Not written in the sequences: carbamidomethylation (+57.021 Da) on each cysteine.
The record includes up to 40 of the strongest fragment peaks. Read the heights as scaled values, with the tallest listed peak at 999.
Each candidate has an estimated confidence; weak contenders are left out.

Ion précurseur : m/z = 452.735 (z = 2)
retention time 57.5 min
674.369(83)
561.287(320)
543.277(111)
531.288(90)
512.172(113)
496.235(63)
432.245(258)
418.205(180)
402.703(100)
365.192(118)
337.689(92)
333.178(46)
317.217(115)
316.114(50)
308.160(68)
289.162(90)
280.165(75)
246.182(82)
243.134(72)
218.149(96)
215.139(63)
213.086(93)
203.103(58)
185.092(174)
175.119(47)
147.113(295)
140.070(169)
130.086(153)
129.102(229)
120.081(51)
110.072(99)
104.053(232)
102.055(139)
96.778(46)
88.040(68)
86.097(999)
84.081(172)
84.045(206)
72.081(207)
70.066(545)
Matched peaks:
147.11 → y1 +K
246.18 → y2 +V
317.22 → y3 +A
432.25 → y4 +D
561.29 → y5 +E
674.37 → y6 +L
337.69 → y6++
129.10 → y1-H2O
130.09 → y1-NH3
543.28 → y5-H2O
213.09 → b2-H2O
102.06 → a1
203.10 → a2
215.14 → internal-TL
243.13 → internal-LE
316.11 → internal-EDA
72.08 → V immonium
84.05 → E-H2O immonium
84.08 → K-NH3 immonium
86.10 → L/I immonium
88.04 → D immonium
Rank 1: ETLEDAVK
Probability: 99%
Mods: none
Calculated monoisotopic mass: 903.4549 Da
Explained intensity: 62%
Cleavages seen: 6 of 7
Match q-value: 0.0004
Source protein: Autonomous glycyl radical cofactor (grcA, P68067)
Location: 81-88
Observed mass: 903.455 Da
Order taken from the database: E1-T2
Likely also present: HGLGMSDQIENR (3+), giving y1 175.12, y2 289.16, b4 365.19, y3 418.21, b5 496.24, y4 531.29

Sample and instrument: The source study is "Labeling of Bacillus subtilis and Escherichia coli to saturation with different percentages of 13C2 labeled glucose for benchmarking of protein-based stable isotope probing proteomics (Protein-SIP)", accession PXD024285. The study covers Escherichia coli and Bacillus subtilis subsp. subtilis 6051-HGW. Experimental condition: strain: K12; material: cells; medium: M9 minimal medium with glucose; treatment: glucose-2-13C labeling; dose: 0% 13C2 glucose (natural abundance). Proteins were cut into peptides with trypsin. Tandem mass spectra were obtained on Q Exactive Plus by means of HCD fragmentation.